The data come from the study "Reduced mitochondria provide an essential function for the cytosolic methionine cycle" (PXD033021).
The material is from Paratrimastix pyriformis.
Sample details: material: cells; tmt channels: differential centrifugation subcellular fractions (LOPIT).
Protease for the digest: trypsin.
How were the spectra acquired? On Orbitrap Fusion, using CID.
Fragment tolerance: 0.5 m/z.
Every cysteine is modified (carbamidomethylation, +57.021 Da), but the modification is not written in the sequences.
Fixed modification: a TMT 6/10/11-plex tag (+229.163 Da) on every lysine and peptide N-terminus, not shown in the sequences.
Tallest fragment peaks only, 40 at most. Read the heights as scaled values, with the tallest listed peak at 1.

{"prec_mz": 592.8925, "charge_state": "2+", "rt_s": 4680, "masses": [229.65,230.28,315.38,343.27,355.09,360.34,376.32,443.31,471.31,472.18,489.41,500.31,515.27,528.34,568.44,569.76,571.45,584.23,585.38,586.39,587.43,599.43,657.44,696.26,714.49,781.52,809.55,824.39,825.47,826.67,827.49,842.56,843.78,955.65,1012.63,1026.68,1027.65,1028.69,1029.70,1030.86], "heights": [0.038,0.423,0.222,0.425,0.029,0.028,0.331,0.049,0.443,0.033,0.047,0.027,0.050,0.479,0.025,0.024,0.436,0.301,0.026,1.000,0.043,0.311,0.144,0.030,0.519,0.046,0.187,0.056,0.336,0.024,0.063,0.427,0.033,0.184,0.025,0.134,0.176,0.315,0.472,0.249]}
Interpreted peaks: y(1) +K 376.32, y(2) +L 489.41, y(3) +P 586.39, y(4) +A 657.44, y(5) +G 714.49, y(6) +Q 842.56, b(1) +L 343.27, b(2) +Q 471.31, b(3) +G 528.34, b(4) +A 599.43, b(6) +PL 809.55, y(3)-H2O 568.44, a(1) 315.38, a(2) 443.31, a(3) 500.31, a(6) 781.52, prec-H2O^2 584.23, b(2) M+1 472.18, y(3) M+1 587.43
Proposed peptide: LQGAPLK
P(correct): 99%
PTMs: only the fixed ones
Monoisotopic mass: 1183.7694 Da
Matched intensity: 62%
Bonds covered: 6 of 6
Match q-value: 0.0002
Taxon: Paratrimastix pyriformis